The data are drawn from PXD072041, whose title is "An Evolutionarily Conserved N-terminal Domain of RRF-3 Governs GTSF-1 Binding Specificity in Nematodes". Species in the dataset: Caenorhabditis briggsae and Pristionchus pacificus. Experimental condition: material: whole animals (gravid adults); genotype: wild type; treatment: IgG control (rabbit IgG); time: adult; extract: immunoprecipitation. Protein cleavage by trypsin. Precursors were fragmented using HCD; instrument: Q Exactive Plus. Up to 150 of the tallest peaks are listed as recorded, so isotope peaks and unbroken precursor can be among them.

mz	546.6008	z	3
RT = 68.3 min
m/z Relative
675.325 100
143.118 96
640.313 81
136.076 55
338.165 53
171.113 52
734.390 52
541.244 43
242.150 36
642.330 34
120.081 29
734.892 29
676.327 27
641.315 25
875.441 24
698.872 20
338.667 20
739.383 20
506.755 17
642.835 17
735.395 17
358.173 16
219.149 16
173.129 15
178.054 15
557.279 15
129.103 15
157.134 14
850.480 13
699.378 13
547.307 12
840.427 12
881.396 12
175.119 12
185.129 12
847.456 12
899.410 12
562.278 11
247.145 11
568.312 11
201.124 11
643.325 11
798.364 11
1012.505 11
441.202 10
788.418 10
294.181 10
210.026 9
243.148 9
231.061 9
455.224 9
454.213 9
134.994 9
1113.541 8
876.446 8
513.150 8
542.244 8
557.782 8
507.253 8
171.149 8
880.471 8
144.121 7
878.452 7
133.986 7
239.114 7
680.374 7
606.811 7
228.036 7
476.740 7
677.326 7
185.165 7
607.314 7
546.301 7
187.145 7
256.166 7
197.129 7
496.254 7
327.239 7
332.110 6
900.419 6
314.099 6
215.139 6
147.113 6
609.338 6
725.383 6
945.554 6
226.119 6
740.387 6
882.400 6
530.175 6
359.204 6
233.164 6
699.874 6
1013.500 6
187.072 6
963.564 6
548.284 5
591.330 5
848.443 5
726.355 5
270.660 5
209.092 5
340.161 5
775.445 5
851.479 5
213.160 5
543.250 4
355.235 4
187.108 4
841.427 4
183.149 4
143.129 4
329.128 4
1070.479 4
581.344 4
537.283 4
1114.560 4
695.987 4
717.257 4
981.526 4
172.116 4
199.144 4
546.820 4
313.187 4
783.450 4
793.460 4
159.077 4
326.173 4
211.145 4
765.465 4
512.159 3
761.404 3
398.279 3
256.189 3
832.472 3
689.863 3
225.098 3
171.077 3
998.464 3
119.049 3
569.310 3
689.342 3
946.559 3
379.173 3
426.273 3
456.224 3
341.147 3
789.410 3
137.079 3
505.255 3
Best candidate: NKDPLN[Deamidated]DTVVSC[Carbamidomethyl]FK [98%]
Molecular formula: C70H112N18O25S
Mass error: +2.4 ppm
Explained intensity: 24%
Bonds covered: 11 of 13
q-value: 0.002
From protein: Unc-54 (WBGene00117763, A0A2A6B7G8)
Taxon: Pristionchus pacificus
Neutral mass: 1636.781 Da
Annotation: 120.081 -> imm(F); 129.103 -> y1-H2O; 147.113 -> y1; 171.077 -> b3-NH3++; 226.119 -> b2-NH3; 243.148 -> b2; 294.181 -> y2; 314.099 -> internal N[Deamidated]DT-H2O; 326.173 -> internal DPL; 332.110 -> internal N[Deamidated]DT; 340.161 -> b3-H2O; 341.147 -> b3-NH3; 358.173 -> b3; 441.202 -> b8-H2O++; 454.213 -> y3; 455.224 -> b4; 456.224 -> b4 iso1; 541.244 -> y4; 542.244 -> internal PLN[Deamidated]DT; 543.250 -> internal PLN[Deamidated]DT iso1; 568.312 -> b5; 569.310 -> b5 iso1; 640.313 -> y5; 641.315 -> internal PLN[Deamidated]DTV; 739.383 -> y6; 740.387 -> y6 iso1; 798.364 -> b7; 840.427 -> y7; 841.427 -> y7 iso1; 881.396 -> b8-H2O; 882.400 -> b8-H2O iso1; 899.410 -> b8; 900.419 -> b8 iso1; 1070.479 -> y9